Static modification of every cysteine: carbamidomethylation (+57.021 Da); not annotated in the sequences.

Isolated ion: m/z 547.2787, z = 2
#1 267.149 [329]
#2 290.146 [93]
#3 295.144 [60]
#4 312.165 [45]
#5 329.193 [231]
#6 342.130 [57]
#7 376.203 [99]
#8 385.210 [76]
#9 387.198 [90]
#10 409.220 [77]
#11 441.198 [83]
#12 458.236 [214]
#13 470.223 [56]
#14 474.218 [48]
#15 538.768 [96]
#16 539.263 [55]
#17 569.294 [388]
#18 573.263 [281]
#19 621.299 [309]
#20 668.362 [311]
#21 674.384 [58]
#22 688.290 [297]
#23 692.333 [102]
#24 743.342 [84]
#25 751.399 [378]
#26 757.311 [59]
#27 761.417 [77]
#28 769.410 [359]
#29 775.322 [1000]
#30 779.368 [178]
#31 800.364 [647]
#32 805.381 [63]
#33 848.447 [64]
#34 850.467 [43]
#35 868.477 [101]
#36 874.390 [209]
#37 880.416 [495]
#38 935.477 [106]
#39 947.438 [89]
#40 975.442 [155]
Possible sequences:
1. SASSSSDILAR (fairly confident, 90%)
Monoisotopic mass: 1092.5411 Da
Mass error: +1.6 ppm
Backbone bonds with an ion: 4 of 10
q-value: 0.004
Neutral mass: 1092.543 Da
Residues whose order the peaks leave open: S1-A2, S6-R11
Identified fragments:
- y9, 935.477
- parent-NH3(2+), 538.768
- y7, 761.417
- y8, 848.447
- y6, 674.384
Apparently also in the isolation window: KPEDVVTVSDDEGPR, 3+, precursor 548.27. Ions: y3 329.193, y4 458.236, b4 470.223, b5 569.294, y5 573.263, b6 668.362, y6 688.290, b7 769.410, y7 775.322, b8 868.477, y8 874.390, y9 975.442

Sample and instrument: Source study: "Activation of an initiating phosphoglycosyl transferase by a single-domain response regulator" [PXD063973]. Sample from Myxococcus xanthus DK 1622. The sample: strain: DK1622 background; material: cells. Digestion was done with trypsin. Acquisition: HCD on Orbitrap Exploris 480.